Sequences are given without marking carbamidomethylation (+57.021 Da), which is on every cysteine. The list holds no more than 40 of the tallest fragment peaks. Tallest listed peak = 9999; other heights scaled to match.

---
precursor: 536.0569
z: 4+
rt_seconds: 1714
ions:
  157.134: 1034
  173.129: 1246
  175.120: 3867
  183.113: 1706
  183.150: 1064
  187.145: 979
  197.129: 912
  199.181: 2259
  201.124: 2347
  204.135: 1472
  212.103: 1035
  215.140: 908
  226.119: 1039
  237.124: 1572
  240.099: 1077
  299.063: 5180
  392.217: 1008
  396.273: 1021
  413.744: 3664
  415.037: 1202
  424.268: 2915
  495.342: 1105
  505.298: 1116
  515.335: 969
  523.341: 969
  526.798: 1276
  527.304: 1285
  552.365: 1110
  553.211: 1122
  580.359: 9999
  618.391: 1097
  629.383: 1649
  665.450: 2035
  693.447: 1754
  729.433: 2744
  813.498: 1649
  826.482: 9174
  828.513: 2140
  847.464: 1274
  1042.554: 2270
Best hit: RVPAVGIAATYSEPPKETVR
ID confidence: highly likely, 90%
Modified residues: none | Elemental formula: C95H157N27O29 | Theoretical neutral mass: 2140.1641 Da | Error: +16.1 ppm | Share of listed intensity explained: 59% | Cleavages seen: 8 of 19
Peak identities: [(173.129, "int(TV-CO)"), (175.120, "y_1"), (183.113, "int(TV-H2O)"), (197.129, "int(VP)"), (201.124, "int(TV)"), (396.273, "a_4"), (413.744, "y_7++"), (424.268, "b_4"), (495.342, "a_5"), (523.341, "b_5"), (552.365, "a_6"), (580.359, "b_6"), (665.450, "a_7"), (693.447, "b_7"), (729.433, "y_6"), (826.482, "y_7"), (1042.554, "y_9")]

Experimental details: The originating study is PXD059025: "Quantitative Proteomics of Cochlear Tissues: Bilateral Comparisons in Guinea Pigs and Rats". Species in the dataset: Rattus norvegicus and Cavia porcellus. Digestion protease: trypsin. The mass spectrometer used was Q Exactive, with HCD as the fragmentation method.